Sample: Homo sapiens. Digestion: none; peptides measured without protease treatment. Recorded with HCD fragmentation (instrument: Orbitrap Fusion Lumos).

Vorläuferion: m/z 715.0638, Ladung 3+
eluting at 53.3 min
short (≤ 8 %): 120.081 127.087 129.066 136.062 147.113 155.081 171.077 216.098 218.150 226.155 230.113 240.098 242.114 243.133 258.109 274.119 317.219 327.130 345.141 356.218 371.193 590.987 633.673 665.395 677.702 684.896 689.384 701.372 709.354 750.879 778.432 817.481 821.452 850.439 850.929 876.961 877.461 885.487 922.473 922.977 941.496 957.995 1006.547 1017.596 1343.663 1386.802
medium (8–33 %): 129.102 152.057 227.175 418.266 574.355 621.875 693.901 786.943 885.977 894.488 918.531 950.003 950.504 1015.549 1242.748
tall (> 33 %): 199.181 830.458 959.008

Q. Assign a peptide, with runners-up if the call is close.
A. IIEQSWGSPKVTKDGVTVAK, 99%

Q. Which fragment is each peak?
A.
| m/z | ion |
|---|---|
| 959.008 | y18²⁺ |
| 199.181 | a2 |
| 830.458 | y16²⁺ |
| 227.175 | b2 |
| 950.504 | y18-NH3²⁺ |
| 1015.549 | y19²⁺ |
| 894.488 | y17²⁺ |
| 786.943 | y15²⁺ |
| 950.003 | y18-H2O²⁺ |
| 693.901 | y14²⁺ |
| 885.977 | y17-NH3²⁺ |
| 129.102 | y1-H2O |
| 1242.748 | y12 |
| 621.875 | y12²⁺ |
| 574.355 | y6 |
| 918.531 | y9 |
| 418.266 | y4 |
| 218.150 | y2 |
| 240.098 | int EQ-H2O |
| 258.109 | int EQ |
| 1017.596 | y10 |
| 226.155 | int PK |
| 689.384 | y7 |
| 885.487 | y17-H2O²⁺ |
| 327.130 | int EQS-H2O |
| 243.133 | int IE |
| 317.219 | y3 |
| 684.896 | y14-H2O²⁺ |
| 356.218 | b3 |
| 665.395 | y13²⁺ |
| 817.481 | y8 |
| 821.452 | y16-H2O²⁺ |
| 1386.802 | y14 |
| 147.113 | y1 |
| 371.193 | int IEQ |
| 345.141 | int EQS |
| 230.113 | int EQ-CO |
| 1006.547 | y19-H2O²⁺ |
| 216.098 | int QS |
| 274.119 | int SW |
| 242.114 | int GSP |
| 778.432 | y15-NH3²⁺ |

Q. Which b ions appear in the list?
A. b2 and b3.